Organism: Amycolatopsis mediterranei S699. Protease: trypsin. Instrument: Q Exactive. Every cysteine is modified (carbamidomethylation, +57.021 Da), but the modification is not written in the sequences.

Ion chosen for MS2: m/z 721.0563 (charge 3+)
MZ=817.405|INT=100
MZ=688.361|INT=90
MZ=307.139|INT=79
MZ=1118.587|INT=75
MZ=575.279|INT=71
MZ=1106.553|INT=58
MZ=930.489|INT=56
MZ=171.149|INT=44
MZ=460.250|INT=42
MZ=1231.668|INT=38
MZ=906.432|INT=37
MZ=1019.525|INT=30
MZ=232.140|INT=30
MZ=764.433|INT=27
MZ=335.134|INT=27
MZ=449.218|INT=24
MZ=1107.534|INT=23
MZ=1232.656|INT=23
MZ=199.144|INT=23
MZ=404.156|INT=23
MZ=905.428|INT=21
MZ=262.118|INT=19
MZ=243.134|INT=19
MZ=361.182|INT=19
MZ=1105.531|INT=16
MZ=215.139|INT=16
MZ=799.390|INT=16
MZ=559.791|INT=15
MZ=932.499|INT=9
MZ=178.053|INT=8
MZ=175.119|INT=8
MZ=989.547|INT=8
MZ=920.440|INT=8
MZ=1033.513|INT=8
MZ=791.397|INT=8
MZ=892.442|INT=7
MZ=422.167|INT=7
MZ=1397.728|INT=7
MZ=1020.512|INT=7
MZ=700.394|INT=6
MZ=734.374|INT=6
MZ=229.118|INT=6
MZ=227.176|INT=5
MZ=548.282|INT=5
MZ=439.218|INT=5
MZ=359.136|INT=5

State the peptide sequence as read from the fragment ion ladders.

Precursor (3+) at m/z 721.0563: neutral mass 2160.147 Da.

y series, C-terminal end first, starting from the mass of water plus a proton (19.018):
y1 175.119: +156.101 = R
y2 232.140: +57.021 = G
y3 361.182: +129.042 = E
y4 460.250: +99.068 = V
y5 575.279: +115.029 = D
y6 688.361: +113.082 = L/I
y7 817.405: +129.044 = E
y8 930.489: +113.084 = L/I
y? 1397.728: +467.239 = an unassigned stretch
From the end of the y ladder to the whole peptide (MH+): 763.43 = an unassigned stretch

b series, reading in from the N-terminus, initial value a proton (1.007):
b2 199.144: +198.137 = maybe V + V
b? 764.433: +565.289 = an unassigned stretch
b? 989.547: +225.114 = maybe P + Q; order not shown
b? 1118.587: +129.040 = E
b? 1231.668: +113.081 = L/I

Combined: {198.137}{565.289}{225.114}ELLELDVEGR. These steps give only the mass of each gap. Any L could be I.

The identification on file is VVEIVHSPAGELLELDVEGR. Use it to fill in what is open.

Gap 198.137 -> VV (198.137)
Gap 565.289 -> EIVHS (565.286)
Gap 225.114 -> PAG (225.111)
Its calculated mass is 2160.143 Da, and the precursor gives 2160.147.

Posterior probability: 0.99
Assignments: 171.149: a2, 175.119: y1, 199.144: b2, 215.139: internal EI-CO, 227.176: internal LL, 229.118: internal VE, 232.140: y2, 243.134: internal EI, 361.182: y3, 460.250: y4, 559.791: b11++, 575.279: y5, 688.361: y6, 734.374: y14-NH3++, 764.433: b7, 799.390: y7-H2O, 817.405: y7, 930.489: y8, 989.547: b10, 1118.587: b11, 1231.668: b12, 1397.728: y13